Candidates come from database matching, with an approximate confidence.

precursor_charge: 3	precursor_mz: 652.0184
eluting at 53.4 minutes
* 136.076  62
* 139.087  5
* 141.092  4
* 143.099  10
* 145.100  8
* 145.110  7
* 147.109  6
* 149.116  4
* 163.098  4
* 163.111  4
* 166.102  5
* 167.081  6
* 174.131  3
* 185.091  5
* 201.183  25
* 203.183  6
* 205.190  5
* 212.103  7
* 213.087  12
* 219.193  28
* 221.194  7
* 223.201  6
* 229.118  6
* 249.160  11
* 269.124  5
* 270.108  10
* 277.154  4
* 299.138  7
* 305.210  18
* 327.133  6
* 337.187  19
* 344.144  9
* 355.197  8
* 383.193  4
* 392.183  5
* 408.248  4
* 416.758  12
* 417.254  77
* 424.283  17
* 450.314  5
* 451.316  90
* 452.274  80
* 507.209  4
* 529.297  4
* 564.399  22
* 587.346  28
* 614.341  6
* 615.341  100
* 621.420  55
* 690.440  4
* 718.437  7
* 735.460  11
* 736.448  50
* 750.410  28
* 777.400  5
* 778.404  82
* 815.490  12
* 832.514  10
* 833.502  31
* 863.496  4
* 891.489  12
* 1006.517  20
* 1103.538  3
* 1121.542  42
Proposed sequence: [iTRAQ8plex]-FYYIDDPDGLK[iTRAQ8plex], 99%
Modifications: an iTRAQ 8-plex tag on the N-terminus and an iTRAQ 8-plex tag on K11
Precursor error: -0.6 ppm
Backbone bonds with an ion: 10 of 10
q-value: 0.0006
Protein match: Complement C3 (C3, Q2UVX4)
Protein's organism: Bos taurus
Peak labels: Y immonium = 136.076, DP-28 internal = 185.091, DP internal = 213.087, ID internal = 229.118, YI-28 internal = 249.160, PDG internal = 270.108, YI internal = 277.154, YY-28 internal = 299.138, whole tag = 305.210, YY internal = 327.133, IDD internal = 344.144, PDGL internal = 383.193, YID internal = 392.183, y5-18^2 = 408.248, y5^2 = 417.254, a1 = 424.283, y1 = 451.316, b1 = 452.274, YIDD internal = 507.209, y2 = 564.399, a2 = 587.346, b2 = 615.341, y3 = 621.420, y4-18 = 718.437, y4 = 736.448, a3 = 750.410, b3 = 778.404, y5-18 = 815.490, y5 = 833.502, a4 = 863.496, b4 = 891.489, b5 = 1006.517, b6-18 = 1103.538, b6 = 1121.542

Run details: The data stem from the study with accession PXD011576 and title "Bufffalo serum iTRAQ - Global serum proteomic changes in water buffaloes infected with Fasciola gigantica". The origin of the sample is Bos taurus. Recorded for this sample: material: serum; extract: abundant protein depletion (ProteoMiner), tryptic peptides. Protease: trypsin. For these measurements the instrument was LTQ Orbitrap and fragmentation was done by HCD.